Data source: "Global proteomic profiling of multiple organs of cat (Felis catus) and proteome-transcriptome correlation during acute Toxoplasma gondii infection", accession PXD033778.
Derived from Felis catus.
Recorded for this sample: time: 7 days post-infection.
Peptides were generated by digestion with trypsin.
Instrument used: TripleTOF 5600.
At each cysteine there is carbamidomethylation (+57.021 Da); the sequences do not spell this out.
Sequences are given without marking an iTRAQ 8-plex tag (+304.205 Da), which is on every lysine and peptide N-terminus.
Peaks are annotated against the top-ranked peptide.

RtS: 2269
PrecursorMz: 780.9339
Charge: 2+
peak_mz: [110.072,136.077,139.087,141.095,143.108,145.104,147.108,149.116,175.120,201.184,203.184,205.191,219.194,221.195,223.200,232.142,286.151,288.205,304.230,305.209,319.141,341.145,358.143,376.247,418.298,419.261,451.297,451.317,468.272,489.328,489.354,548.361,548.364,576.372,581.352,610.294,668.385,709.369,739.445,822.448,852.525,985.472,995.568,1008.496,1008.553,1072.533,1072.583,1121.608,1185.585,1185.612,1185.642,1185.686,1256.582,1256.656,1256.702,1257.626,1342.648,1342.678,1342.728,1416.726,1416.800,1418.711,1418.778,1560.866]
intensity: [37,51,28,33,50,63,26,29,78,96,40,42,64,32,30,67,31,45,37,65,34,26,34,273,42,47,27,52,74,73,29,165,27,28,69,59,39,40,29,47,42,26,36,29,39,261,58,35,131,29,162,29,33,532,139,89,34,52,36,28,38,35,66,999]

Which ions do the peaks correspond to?
136.077 = immonium Y; 175.120 = y1; 286.151 = y2-NH3; 376.247 = b1; 489.328 = b2; 548.364 = a3; 576.372 = b3; 610.294 = y5; 709.369 = y6; 822.448 = y7; 852.525 = b5; 1072.533 = y9; 1185.612 = y10; 1560.866 = p

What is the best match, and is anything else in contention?
1) AISYLVSGYQR (almost certain)

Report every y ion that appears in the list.
y1, y5, y6, y7, y9 and y10.

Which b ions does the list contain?
b1, b2, b3 and b5.

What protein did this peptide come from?
Pregnancy zone protein-like (PZP, A0ABI7YCX2), residues 1011 to 1021.